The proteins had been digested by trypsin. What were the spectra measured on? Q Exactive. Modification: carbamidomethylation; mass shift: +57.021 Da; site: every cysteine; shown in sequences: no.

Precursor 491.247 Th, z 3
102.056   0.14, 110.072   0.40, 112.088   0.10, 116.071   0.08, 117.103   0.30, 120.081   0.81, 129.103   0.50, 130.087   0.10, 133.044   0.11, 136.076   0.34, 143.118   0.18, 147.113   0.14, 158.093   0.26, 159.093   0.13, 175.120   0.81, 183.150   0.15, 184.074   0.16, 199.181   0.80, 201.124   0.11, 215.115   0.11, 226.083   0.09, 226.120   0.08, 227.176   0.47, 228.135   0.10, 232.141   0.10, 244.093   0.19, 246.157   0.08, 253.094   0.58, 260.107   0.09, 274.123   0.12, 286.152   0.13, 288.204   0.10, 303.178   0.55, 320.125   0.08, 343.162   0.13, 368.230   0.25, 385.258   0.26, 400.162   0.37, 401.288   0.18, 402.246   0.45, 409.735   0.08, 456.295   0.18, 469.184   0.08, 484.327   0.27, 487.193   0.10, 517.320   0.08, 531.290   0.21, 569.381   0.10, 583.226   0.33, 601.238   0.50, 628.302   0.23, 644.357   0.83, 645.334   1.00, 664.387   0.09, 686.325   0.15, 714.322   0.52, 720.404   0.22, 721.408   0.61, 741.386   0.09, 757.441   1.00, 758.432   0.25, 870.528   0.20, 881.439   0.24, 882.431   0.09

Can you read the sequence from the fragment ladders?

Neutral precursor mass: 1470.719 Da, from m/z 491.247 at charge 3+.

y fragments, read from the C-terminus, starting with one water and one proton (19.018):
y1 175.120: +156.102 = R
y2 232.141: +57.021 = G
y3 303.178: +71.037 = A
y4 402.246: +99.068 = V
y5 531.290: +129.044 = E
y6 645.334: +114.044 = N
Subtract the last y ion from the whole peptide (MH+): 826.39 = an open gap

b ladder from the N-terminus, baseline proton = 1.007:
b2 253.094: +252.087 = a mass that would fit D + H
b3 400.162: +147.068 = F
b4 487.193: +87.031 = S
b5 601.238: +114.045 = N
b6 714.322: +113.084 = L/I

From b 714.322, y 645.334 and the neutral mass: 113.08 = L/I

The steps fix [252.087]FSNLLNEVAGR, where a mass stands for residues that they leave open. L is written for L/I.

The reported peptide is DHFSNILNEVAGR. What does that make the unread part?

252.087 = DH (calculated 252.086)
The peptide's calculated mass is 1470.722 Da.

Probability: 99%
Assignments: 175.120 y1 +R | 232.141 y2 +G | 303.178 y3 +A | 402.246 y4 +V | 531.290 y5 +E | 645.334 y6 +N | 253.094 b2 +DH | 400.162 b3 +F | 487.193 b4 +S | 601.238 b5 +N | 714.322 b6 +I | 158.093 y1-NH3 | 215.115 y2-NH3 | 286.152 y3-NH3 | 628.302 y6-NH3 | 741.386 y7-NH3 | 469.184 b4-H2O | 583.226 b5-H2O | 686.325 a6 | 199.181 int(IL-CO) | 226.083 int(NE-H2O) | 227.176 int(IL) | 228.135 int(NI) | 244.093 int(NE) | 343.162 int(NEV) | 102.056 immonium E | 110.072 immonium H | 112.088 immonium R-NH3 | 120.081 immonium F